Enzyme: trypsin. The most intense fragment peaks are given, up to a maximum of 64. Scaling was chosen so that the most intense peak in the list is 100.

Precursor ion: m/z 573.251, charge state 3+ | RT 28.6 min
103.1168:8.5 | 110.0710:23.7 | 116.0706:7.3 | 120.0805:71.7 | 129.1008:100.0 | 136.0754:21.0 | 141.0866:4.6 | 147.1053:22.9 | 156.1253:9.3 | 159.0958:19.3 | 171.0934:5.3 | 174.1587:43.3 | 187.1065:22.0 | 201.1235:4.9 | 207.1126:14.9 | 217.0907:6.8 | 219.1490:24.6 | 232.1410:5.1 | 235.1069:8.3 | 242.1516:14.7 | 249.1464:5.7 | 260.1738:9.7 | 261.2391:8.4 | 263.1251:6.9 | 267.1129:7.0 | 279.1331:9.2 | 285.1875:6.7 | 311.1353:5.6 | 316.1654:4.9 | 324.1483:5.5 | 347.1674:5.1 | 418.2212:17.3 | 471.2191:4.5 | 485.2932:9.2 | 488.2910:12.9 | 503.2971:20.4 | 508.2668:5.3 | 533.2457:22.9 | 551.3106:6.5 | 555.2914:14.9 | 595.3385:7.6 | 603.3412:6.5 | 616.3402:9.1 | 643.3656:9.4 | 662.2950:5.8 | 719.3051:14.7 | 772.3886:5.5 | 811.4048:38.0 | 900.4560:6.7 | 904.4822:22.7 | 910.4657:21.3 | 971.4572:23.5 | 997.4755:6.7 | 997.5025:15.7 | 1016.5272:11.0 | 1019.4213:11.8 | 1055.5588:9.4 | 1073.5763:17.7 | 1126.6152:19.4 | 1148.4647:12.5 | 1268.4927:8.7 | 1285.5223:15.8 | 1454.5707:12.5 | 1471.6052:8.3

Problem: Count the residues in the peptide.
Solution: It contains 14 residues.

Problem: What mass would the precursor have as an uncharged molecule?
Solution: A neutral mass of 1716.731 Da follows from (m/z − 1.00728) × 3.

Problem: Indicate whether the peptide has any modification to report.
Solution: No modifications to list.

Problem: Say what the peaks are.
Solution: 418.2212 -> y3, 533.2457 -> y4, 662.2950 -> y5, 1019.4213 -> y9, 1148.4647 -> y10, 1285.5223 -> y11, 1471.6052 -> y12, 1268.4927 -> y11-NH3, 1454.5707 -> y12-NH3, 219.1490 -> a2, 471.2191 -> internal FWH, 110.0710 -> Imm-H, 120.0805 -> Imm-F

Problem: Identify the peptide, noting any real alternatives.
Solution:
1. VFWHEGENGEDGRW | 0.99

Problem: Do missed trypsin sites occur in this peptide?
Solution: 1, after R13.

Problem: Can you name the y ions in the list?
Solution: y3, y4, y5, y9, y10, y11 and y12.

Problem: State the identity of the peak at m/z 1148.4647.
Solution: The identity of the m/z 1148.4647 peak is y10: the last 10 residues (EGENGEDGRW), charge 1+.